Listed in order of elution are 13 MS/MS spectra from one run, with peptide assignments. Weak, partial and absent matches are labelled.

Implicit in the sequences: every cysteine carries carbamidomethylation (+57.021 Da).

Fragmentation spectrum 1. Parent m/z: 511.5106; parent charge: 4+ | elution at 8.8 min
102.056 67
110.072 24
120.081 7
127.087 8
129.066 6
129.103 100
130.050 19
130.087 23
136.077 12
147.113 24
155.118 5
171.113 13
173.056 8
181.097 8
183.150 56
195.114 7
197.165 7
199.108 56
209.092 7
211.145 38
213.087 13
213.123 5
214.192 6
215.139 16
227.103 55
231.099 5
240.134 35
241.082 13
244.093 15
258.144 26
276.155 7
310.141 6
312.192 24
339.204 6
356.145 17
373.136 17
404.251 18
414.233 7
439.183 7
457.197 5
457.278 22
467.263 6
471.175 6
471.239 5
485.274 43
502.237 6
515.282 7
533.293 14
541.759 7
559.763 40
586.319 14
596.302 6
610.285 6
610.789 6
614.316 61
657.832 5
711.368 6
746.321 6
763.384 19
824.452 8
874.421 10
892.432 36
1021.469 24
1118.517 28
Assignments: 102.06 Imm-E; 129.07 internal GA; 129.10 y1-H2O; 130.09 y1-NH3; 147.11 y1; 173.06 internal DG; 183.15 internal PL-CO; 199.11 b4-NH3 2+; 209.09 internal EP-H2O; 211.15 internal PL; 213.09 internal ET-H2O; 214.19 a2; 215.14 internal LT; 227.10 internal EP; 231.10 internal ET; 244.09 internal DGA; 258.14 y2-H2O; 276.16 y2; 312.19 internal PLT; 339.20 b3-H2O; 356.15 internal PEE; 373.14 internal DGAE; 404.25 y3; 414.23 b4; 457.20 internal TPEE; 457.28 a5; 467.26 b5-H2O; 485.27 b5; 502.24 y8-H2O 2+; 515.28 y4-H2O; 533.29 y4; 559.76 y9 2+; 586.32 a6; 596.30 b6-H2O; 610.29 y10 2+; 610.79 y10 2+ isotope; 614.32 b6; 711.37 b7; 763.38 y6; 824.45 b8; 874.42 y7-H2O; 892.43 y7; 1021.47 y8; 1118.52 y9
Likeliest peptide: KIDGAEPLTPEETEEKEK
Confidence: 99%

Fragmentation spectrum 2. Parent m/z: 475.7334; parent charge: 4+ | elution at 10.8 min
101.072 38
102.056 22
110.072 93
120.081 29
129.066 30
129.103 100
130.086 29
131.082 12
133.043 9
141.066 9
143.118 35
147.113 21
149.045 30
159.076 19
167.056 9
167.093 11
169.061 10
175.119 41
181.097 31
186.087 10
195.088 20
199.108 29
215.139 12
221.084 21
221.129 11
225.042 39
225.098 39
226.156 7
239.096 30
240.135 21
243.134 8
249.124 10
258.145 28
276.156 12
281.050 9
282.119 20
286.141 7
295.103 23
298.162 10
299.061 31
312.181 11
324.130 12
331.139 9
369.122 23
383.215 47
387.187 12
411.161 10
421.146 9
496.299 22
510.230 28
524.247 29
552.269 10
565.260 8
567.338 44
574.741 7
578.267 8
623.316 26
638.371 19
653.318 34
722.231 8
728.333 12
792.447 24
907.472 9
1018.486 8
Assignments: 101.07 a2; 102.06 Imm-E; 110.07 Imm-H; 129.07 b2; 175.12 y1; 240.14 internal PAA; 312.18 y2; 324.13 internal GHE; 383.22 y3; 496.30 y4; 567.34 y5; 638.37 y6; 728.33 y14-H2O 2+; 792.45 y8; 907.47 y9
Likeliest peptide: AGQGLQN(+0.98)GHEDGPAALAHR
Confidence: 70%
Close rivals: AGQGLQ(+0.98)NGHEDGPAALAHR [10%]; AGQ(+0.98)GLQNGHEDGPAALAHR [10%]; AGQGLQNGHEDGPAALAHR selected as M+1 [5%]

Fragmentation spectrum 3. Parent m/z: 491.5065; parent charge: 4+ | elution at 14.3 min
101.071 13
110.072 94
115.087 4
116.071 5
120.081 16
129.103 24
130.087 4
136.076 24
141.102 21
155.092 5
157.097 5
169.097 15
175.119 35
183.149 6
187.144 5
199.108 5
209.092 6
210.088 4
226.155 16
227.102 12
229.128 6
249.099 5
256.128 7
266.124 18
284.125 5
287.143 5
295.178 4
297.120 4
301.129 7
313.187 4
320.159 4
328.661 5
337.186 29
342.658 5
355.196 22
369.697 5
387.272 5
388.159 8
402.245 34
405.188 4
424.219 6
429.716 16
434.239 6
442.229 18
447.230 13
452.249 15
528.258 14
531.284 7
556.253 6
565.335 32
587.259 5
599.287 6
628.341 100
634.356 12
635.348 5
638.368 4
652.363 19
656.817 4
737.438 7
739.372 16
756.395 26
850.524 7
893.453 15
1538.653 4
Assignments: 101.07 Imm-Q; 110.07 Imm-H; 129.10 internal GV-CO; 136.08 Imm-Y; 157.10 internal GV; 169.10 b3-H2O 2+; 175.12 y1; 199.11 internal PE-CO; 209.09 internal PE-H2O; 226.16 b2; 227.10 internal PE; 229.13 y2-NH3; 256.13 internal SPA; 266.12 internal HQ; 284.13 internal PEG; 301.13 internal YH; 337.19 b3-H2O; 355.20 b3; 369.70 y7-H2O 2+; 388.16 internal SYH; 402.25 y4; 434.24 b4-H2O; 447.23 y8 2+; 452.25 b4; 531.28 y5; 556.25 internal PASYH; 565.34 b5; 599.29 y11-NH3 2+; 628.34 y6; 634.36 b6-H2O; 635.35 b6-NH3; 652.36 b6; 739.37 y7-NH3; 756.40 y7; 893.45 y8
Likeliest peptide: KPEPLSPASYHQPEGVAR
Confidence: 99%

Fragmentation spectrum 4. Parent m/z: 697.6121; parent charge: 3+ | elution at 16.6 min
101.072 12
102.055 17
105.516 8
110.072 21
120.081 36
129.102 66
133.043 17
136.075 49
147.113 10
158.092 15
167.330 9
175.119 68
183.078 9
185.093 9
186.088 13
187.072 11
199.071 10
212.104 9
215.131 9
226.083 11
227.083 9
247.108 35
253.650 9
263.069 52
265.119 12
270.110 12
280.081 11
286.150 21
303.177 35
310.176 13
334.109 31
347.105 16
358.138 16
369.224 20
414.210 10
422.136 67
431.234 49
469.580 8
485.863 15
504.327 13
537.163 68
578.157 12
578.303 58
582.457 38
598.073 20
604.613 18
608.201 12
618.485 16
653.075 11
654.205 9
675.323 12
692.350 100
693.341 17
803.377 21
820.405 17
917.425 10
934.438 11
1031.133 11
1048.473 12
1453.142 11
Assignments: 101.07 Imm-Q; 102.06 a1; 120.08 Imm-F; 133.04 Imm-C(cam); 136.08 Imm-Y; 158.09 y1-NH3; 175.12 y1; 186.09 internal AN; 187.07 internal DA; 263.07 internal M(+15.99)D; 265.12 a2; 286.15 y2-NH3; 303.18 y2; 414.21 y3-NH3; 422.14 b3-H2O; 431.23 y3; 537.16 b4-H2O; 578.30 y4; 608.20 b5-H2O; 675.32 y5-NH3; 692.35 y5; 803.38 y6-NH3; 820.41 y6; 917.43 y7-NH3; 934.44 y7; 1048.47 y8
Likeliest peptide: EYM(+15.99)DACGEANNQNFQQR
Confidence: 99%

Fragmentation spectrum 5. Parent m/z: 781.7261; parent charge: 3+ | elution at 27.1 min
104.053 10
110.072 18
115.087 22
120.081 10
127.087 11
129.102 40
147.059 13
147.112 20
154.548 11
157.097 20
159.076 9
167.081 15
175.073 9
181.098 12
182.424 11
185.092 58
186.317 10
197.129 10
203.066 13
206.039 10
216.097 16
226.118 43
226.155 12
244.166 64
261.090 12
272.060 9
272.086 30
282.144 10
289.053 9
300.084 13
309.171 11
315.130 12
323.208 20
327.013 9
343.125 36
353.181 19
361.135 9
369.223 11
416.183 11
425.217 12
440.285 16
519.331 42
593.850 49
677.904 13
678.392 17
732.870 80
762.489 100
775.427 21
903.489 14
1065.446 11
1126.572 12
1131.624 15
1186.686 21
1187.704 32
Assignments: 104.05 Imm-M; 129.10 y1-H2O; 147.11 y1; 175.07 a2; 203.07 b2; 226.16 y2-H2O; 244.17 y2; 272.09 b3-H2O; 282.14 internal PSP; 323.21 internal PPK; 343.13 b4-H2O; 353.18 internal PSPA; 361.14 b4; 425.22 internal PQAQ; 440.29 y4; 519.33 internal PPKPV; 593.85 y11 2+; 677.90 y13 2+; 762.49 y7; 1186.69 y11
Likeliest peptide: SDSAMEPSPSPAPQAQPPKPVPK
Confidence: 90%

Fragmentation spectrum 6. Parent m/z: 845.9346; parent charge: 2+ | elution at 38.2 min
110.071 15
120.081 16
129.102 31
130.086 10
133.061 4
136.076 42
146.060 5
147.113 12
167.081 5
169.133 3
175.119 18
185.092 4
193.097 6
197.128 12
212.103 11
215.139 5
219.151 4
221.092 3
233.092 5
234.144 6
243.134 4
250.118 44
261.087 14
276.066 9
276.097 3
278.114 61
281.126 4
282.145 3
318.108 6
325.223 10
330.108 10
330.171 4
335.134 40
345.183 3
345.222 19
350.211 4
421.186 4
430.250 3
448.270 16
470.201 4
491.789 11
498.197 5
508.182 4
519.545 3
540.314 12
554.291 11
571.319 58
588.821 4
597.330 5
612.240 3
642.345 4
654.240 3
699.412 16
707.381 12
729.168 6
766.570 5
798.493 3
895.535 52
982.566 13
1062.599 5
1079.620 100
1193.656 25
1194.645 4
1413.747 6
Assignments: 136.08 Imm-Y; 167.08 internal PS-H2O; 169.13 internal PV-CO; 175.12 y1; 185.09 internal PS; 193.10 internal YG-CO; 197.13 internal PV; 212.10 internal NP; 221.09 internal YG; 250.12 a2; 261.09 b2-NH3; 278.11 b2; 282.15 internal PSP; 318.11 b3-NH3; 325.22 internal PVK; 335.13 b3; 345.22 y3; 448.27 y8 2+; 470.20 a4; 491.79 y9 2+; 498.20 b4; 540.31 y10 2+; 554.29 y5-NH3; 571.32 y5; 588.82 y11-NH3 2+; 597.33 y11 2+; 612.24 b5; 699.41 y6; 707.38 y13 2+; 895.54 y8; 982.57 y9; 1062.60 y10-NH3; 1079.62 y10; 1193.66 y11; 1413.75 y13
Likeliest peptide: NYGYNPSPVKPEGLR
Confidence: 99%

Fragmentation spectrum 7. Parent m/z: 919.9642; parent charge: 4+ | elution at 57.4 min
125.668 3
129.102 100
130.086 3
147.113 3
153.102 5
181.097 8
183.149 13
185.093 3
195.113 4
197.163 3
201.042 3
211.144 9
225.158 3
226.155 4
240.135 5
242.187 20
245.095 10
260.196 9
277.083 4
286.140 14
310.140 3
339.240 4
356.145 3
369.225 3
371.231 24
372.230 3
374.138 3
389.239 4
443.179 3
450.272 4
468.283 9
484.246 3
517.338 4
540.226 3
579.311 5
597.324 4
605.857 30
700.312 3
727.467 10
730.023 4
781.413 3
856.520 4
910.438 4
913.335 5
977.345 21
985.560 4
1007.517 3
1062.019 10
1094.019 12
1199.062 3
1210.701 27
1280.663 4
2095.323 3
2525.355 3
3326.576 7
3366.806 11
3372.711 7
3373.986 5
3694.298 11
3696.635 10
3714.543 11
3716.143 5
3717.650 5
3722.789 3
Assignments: 129.10 y1-H2O; 130.09 y1-NH3; 147.11 y1; 225.16 b2-NH3; 242.19 b2; 260.20 y2; 339.24 internal PIK; 356.15 internal EEP; 371.23 b3; 374.14 internal PM(+15.99)E; 389.24 y3; 443.18 internal EPSE; 450.27 b4-H2O; 468.28 b4; 517.34 y4; 605.86 y10 2+; 727.47 y6; 856.52 y7; 985.56 y8; 1062.02 y18-CH4SO 2+; 1094.02 y18 2+; 1210.70 y10; 1280.66 b11
Likeliest peptide: IKEPIKEPSEEPLPM(+15.99)ETEEEDPKEEPIKEIK
Confidence: 90%

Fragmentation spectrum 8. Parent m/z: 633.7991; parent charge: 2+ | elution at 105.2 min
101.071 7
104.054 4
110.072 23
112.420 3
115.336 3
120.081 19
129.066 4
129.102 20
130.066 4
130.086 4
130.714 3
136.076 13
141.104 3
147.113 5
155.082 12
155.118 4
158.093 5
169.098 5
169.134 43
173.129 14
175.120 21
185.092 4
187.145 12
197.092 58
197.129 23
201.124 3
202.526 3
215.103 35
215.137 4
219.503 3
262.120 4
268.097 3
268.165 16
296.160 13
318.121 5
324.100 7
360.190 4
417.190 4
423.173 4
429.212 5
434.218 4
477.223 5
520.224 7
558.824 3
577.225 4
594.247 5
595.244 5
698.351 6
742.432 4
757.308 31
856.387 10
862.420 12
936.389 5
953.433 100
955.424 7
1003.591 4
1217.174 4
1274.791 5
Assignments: 136.08 Imm-Y; 158.09 y1-NH3; 169.13 internal VP-CO; 173.13 internal TV-CO; 175.12 y1; 197.09 b2-H2O; 197.13 internal VP; 201.12 internal TV; 215.10 b2; 296.16 b3-H2O; 318.12 y2-NH3; 324.10 internal YC; 360.19 internal PVY; 417.19 y3-NH3; 423.17 internal VYC; 434.22 y3; 477.22 y7 2+; 520.22 internal PVYC; 577.23 y4-NH3; 594.25 y4; 757.31 y5; 856.39 y6; 936.39 y7-NH3; 953.43 y7
Likeliest peptide: (+42.01)-ATVPVYCVCR
Confidence: 99%

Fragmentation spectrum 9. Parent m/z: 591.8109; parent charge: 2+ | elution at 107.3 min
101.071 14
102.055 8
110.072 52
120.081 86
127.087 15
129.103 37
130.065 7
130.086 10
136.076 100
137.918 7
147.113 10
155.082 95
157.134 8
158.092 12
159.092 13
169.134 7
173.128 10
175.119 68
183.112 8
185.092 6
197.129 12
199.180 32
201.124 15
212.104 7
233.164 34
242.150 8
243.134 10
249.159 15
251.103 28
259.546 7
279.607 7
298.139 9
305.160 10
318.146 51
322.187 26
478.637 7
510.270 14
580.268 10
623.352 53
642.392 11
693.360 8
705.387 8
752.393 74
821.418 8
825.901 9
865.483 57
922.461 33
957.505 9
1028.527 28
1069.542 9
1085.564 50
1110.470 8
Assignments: 102.06 Imm-E; 120.08 Imm-F; 127.09 a2; 136.08 Imm-Y; 155.08 b2; 158.09 y1-NH3; 173.13 internal IS-CO; 175.12 y1; 183.11 internal IS-H2O; 201.12 internal IS; 243.13 internal LE; 305.16 y2-NH3; 318.15 b3; 322.19 y2; 510.27 y4; 623.35 y5; 752.39 y6; 865.48 y7; 1085.56 y9
Likeliest peptide: PGYLEISTFR
Confidence: 99%

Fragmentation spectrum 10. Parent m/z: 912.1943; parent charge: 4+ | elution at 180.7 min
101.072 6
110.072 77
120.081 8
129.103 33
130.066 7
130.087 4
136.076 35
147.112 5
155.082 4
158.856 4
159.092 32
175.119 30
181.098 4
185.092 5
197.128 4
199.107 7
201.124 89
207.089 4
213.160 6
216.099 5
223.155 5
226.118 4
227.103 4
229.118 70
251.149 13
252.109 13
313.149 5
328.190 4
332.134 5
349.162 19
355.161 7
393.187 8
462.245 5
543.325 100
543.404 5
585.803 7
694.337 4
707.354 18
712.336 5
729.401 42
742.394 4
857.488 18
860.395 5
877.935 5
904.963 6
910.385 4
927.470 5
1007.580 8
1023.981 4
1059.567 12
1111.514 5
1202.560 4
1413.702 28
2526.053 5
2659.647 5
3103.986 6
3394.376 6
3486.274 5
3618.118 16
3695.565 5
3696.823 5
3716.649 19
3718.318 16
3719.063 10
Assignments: 101.07 Imm-Q; 110.07 Imm-H; 136.08 Imm-Y; 159.09 Imm-W; 175.12 y1; 181.10 internal PT-H2O; 197.13 internal VP; 199.11 internal PT; 201.12 a2; 213.16 internal LV; 216.10 internal QS; 223.16 internal HL-CO; 227.10 internal PE; 229.12 b2; 251.15 internal HL; 252.11 internal NH; 328.19 b3; 349.16 internal PNH; 355.16 internal PEQ; 462.25 internal PNHL; 543.33 y5; 585.80 y10-NH3 2+; 707.35 y12 2+; 712.34 internal PNHLSY; 729.40 y6; 857.49 y7; 1023.98 b17 2+; 1059.57 y9; 1413.70 y12
Likeliest peptide: DLVPNHLSYYLYNHVAM(+15.99)WPEQSDKWPTAVR
Confidence: 90%

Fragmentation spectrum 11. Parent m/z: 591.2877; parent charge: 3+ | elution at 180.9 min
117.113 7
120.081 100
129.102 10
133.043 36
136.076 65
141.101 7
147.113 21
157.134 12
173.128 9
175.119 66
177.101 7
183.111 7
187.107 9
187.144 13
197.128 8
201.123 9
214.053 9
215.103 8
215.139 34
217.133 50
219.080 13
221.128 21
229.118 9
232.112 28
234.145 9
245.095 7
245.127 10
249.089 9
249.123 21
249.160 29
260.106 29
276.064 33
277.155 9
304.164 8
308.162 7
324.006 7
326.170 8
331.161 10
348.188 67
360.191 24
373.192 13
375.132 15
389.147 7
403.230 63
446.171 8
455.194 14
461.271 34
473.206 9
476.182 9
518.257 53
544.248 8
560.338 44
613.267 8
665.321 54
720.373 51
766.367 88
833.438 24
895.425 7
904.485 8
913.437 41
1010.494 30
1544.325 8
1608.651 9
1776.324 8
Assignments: 120.08 Imm-F; 175.12 y1; 215.14 a2; 304.16 y2; 326.17 b3-H2O; 403.23 y3; 473.21 b4-H2O; 518.26 y4; 544.25 b5-H2O; 665.32 y5; 766.37 y6; 895.43 y7-H2O; 913.44 y7; 1010.49 y8
Likeliest peptide: ELTM(+15.99)ASLPFTFDVER
Confidence: 99%

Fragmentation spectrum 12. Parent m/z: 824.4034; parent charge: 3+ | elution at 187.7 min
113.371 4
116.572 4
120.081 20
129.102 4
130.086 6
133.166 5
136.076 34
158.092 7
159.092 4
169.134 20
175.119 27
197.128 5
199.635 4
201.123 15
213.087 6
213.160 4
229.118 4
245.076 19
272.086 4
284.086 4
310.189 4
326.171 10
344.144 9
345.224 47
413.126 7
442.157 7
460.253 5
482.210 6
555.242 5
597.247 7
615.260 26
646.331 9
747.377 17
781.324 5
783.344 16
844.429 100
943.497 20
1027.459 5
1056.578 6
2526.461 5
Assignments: 158.09 y1-NH3; 159.09 Imm-W; 169.13 internal PV-CO; 175.12 y1; 197.13 internal PV; 201.12 a2; 213.16 internal IV; 229.12 b2; 245.08 internal EN(+0.98); 326.17 internal PVE; 344.14 b3; 345.22 y3; 460.25 y4; 615.26 internal PVESSD; 646.33 y5; 747.38 y6; 783.34 b8-H2O; 844.43 y7; 943.50 y8; 1056.58 y9
Likeliest peptide: VEN(+0.98)GEGTIPVESSDIVPTWDGIR
Confidence: 90%

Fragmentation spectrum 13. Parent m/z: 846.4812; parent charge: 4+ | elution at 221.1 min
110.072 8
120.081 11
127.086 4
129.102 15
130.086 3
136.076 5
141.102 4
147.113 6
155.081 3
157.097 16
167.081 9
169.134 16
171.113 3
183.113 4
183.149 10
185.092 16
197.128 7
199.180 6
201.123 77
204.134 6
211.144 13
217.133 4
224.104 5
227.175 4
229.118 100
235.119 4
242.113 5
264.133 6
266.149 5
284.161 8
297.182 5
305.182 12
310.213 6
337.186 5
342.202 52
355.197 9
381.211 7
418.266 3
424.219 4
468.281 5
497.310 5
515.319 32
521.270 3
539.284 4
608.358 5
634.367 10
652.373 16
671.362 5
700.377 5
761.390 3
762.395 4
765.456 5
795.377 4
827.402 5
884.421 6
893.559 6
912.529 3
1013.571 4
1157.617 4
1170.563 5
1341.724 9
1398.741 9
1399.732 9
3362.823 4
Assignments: 110.07 Imm-H; 120.08 Imm-F; 127.09 internal GP-CO; 129.10 y1-H2O; 130.09 y1-NH3; 147.11 y1; 155.08 internal GP; 157.10 internal PS-CO; 167.08 internal PS-H2O; 169.13 internal PV-CO; 171.11 internal LG; 183.15 internal LP-CO; 185.09 internal PS; 197.13 internal PV; 199.18 internal LL-CO; 201.12 a2; 204.13 y2; 211.14 internal LP; 224.10 internal SGP-H2O; 227.18 internal LL; 229.12 b2; 235.12 internal HP; 242.11 internal SGP; 266.15 internal SPV-H2O; 284.16 internal SPV; 305.18 y3; 310.21 internal PLV; 342.20 b3; 355.20 internal PVSA; 381.21 internal PSPV; 418.27 y4; 468.28 internal PVSAL; 497.31 y5-H2O; 515.32 y5; 539.28 internal PSPVSA; 634.37 y6-H2O; 652.37 y6; 671.36 y13 2+; 765.46 y7; 912.53 y8; 1013.57 y9; 1341.72 y13; 1398.74 y14
Likeliest peptide: DLLLPSPVSALKPLVSGPSLGPSGSTFIHPLTGK
Confidence: 90%

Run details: Taxon: Homo sapiens. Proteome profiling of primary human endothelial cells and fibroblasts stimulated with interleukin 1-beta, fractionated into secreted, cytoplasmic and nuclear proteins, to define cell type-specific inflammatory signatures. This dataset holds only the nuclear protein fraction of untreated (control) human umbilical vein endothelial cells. Cell fractionation into secreted, cytoplasmic and nuclear proteins; bottom-up digestion; data-dependent LC-MS/MS on a Q Exactive Orbitrap; MaxQuant identification and label-free quantification. The sample: strain: primary human umbilical vein endothelial cells (HUVEC); material: cells; extract: nuclear protein fraction; treatment: untreated control; method: Q Exactive, data-dependent label-free. Protease: trypsin. Fragmentation used: HCD.